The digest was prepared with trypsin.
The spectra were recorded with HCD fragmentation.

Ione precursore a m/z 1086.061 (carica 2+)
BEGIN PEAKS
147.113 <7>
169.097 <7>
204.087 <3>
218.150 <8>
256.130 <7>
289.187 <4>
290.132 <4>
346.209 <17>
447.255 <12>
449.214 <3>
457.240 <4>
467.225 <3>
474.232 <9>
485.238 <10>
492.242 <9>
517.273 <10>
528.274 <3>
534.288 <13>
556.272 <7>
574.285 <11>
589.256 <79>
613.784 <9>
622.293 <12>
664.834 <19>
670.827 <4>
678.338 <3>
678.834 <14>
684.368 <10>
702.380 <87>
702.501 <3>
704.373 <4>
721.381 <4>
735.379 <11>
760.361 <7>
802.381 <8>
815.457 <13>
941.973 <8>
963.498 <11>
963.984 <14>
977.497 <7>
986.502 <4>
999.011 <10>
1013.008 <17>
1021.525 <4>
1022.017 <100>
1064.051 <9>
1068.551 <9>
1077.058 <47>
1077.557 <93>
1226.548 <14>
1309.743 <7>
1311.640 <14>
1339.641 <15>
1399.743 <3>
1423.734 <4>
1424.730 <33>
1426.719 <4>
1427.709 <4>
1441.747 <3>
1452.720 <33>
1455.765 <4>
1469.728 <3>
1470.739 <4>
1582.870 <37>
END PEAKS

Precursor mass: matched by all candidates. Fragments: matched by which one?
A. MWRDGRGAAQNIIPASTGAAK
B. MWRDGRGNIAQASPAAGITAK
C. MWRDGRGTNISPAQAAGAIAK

MWRDGRGAAQNIIPASTGAAK (A). Matched b and y fragment ions: 18 for A, 10 for B and 8 for C.

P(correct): 99%
Peak annotations: 1077.557 [precursor-NH3++] | 702.380 [y8] | 589.256 [b4] | 1077.058 [precursor-H2O++] | 1582.870 [y17] | 1452.720 [b13-NH3] | 346.209 [y4] | 1013.008 [b20++] | 1339.641 [b12-NH3] | 1226.548 [b11-NH3] | 678.834 [b12++] | 815.457 [y9] | 534.288 [y6] | 622.293 [b11++] | 447.255 [y5] | 735.379 [b13++] | 684.368 [y8-H2O] | 485.238 [internal-PASTGA] | 613.784 [b11-NH3++] | 474.232 [b3] | 218.150 [y2] | 802.381 [b6] | 941.973 [b18++] | 256.130 [internal-PAS] | 147.113 [y1] | 169.097 [internal-PA] | 977.497 [b19++] | 289.187 [y3] | 290.132 [a2]